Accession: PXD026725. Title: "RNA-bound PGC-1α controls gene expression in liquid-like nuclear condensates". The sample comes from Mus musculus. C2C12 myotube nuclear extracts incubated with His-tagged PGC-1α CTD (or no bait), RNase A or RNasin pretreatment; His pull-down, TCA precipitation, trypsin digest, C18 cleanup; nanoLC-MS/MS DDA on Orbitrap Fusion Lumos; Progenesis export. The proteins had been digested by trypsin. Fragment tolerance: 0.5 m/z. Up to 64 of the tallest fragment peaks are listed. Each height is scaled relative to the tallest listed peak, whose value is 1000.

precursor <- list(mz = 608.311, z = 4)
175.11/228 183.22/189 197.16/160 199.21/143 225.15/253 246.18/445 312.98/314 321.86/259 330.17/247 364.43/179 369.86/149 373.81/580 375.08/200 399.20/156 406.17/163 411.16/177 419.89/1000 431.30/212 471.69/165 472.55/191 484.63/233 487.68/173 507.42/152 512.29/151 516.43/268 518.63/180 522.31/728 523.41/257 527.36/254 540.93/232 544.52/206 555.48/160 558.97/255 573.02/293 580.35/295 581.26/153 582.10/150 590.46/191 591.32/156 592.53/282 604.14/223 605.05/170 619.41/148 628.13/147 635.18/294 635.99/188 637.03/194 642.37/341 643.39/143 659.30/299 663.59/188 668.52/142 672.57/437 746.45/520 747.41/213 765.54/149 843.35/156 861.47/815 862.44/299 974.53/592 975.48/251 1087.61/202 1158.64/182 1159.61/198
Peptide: RQNKDLM[+15.9949]ELQALIDSHFEAR [confident, 99%]
Modifications: oxidation on M7
Bond coverage: 14 of 19
Protein: Troponin T, fast skeletal muscle (Tnnt3, Q9QZ47)
Position in protein: 77-96
Residues whose order the peaks leave open: R1-N3, L6-E8, F17-E18
Marked peaks: 175.11 [y_1]; 246.18 [y_2]; 321.86 [b_5++]; 330.17 [y_5++]; 373.81 [y_6++]; 399.20 [b_3]; 431.30 [y_7++]; 516.43 [b_8++]; 522.31 [y_4]; 523.41 [y_4 M+1]; 527.36 [b_4]; 544.52 [y_9++]; 573.02 [b_9++]; 604.14 [p-H2O++++]; 637.03 [b_10++]; 642.37 [b_5]; 643.39 [b_5 M+1]; 659.30 [y_5]; 672.57 [b_11++]; 746.45 [y_6]; 747.41 [y_6 M+1]; 843.35 [b_14++ or y_7-H2O]; 861.47 [y_7]; 862.44 [y_7 M+1]; 974.53 [y_8]; 975.48 [y_8 M+1]; 1087.61 [y_9]; 1158.64 [y_10]